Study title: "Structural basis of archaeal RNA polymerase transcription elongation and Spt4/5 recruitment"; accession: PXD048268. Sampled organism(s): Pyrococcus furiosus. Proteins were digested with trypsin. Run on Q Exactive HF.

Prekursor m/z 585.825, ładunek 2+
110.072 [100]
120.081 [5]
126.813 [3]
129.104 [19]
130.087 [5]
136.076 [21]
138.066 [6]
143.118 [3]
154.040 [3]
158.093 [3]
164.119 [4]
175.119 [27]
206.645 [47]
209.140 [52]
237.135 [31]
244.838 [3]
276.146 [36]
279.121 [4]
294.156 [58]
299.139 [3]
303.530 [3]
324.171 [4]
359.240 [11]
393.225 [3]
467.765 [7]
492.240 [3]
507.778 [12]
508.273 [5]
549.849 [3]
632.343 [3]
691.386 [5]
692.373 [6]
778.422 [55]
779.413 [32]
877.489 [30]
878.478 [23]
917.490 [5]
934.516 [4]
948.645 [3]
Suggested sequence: GVHVSFANALR (99%)
Mods: none
Elemental formula: C52H83N17O14
Bonds covered: 6 of 10
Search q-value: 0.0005
From protein: DNA-directed RNA polymerase subunit Rpo3 (rpo3, Q8U0E4)
Precursor neutral mass: 1169.635 Da
Order taken from the database: G1-V2, F6-N8, A9-L10
Fragment annotation: imm H = 110.072 | imm F = 120.081 | a2 = 129.104 | y1-NH3 = 158.093 | y1 = 175.119 | internal VH-CO = 209.140 | internal VH = 237.135 | b3-H2O = 276.146 | b3 = 294.156 | y3 = 359.240 | b4 = 393.225 | y9(2+) = 507.778 | y6 = 691.386 | y7 = 778.422 | y8 = 877.489